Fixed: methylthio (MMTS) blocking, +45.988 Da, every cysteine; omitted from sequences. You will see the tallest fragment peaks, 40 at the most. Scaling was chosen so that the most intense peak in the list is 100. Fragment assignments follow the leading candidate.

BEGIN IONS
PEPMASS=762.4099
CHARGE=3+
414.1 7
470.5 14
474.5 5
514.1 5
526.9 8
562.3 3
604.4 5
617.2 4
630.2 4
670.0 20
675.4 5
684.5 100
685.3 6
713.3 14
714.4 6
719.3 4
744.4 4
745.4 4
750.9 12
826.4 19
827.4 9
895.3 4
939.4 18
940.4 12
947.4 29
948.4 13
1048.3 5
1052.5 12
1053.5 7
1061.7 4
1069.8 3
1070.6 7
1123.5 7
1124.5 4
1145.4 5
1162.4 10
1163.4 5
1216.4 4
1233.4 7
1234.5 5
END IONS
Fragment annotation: y6 719.3 | y8 +PM 947.4 | y9 +T 1048.3 | y10 +N 1162.4 | y11 +A 1233.4 | y11(2+) 617.2 | b4 514.1 | b6 +AQ 713.3 | b7 +I 826.4 | b8 +L 939.4 | b8(2+) 470.5 | b9 +I 1052.5 | b10 +A 1123.5 | b10(2+) 562.3 | b12(2+) +NT 670.0 | b6 iso1 714.4 | b7 iso1 827.4 | b8 iso1 940.4 | y8 iso1 948.4 | b9 iso1 1053.5 | b10 iso1 1124.5 | y10 iso1 1163.4 | y11 iso1 1234.5
Assignment: RIEDAQILIANTPMDTDKIK [99%]
Chemical formula: C98H169N27O33S
Calculated mass: 2284.2097 Da
Intensity explained: 55%
Bond coverage: 9 of 19
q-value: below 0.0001
From protein: T-complex protein 1 subunit beta (BEMITA_LOCUS2601, A0A7S5HFZ9)
Protein positions: 230-249
Precursor neutral mass: 2284.208 Da
Order not shown by the fragments: R1-D4, A5-Q6, P13-M14, D15-K20

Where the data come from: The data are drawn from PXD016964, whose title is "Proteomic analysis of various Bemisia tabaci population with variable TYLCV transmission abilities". The sample was sourced from Bemisia tabaci. The sample: material: whole adult insects; medium: cotton seedlings. The digestion used trypsin. Instrument | LTQ Orbitrap Velos. Low-resolution MS/MS; allow 0.5 m/z on fragment masses.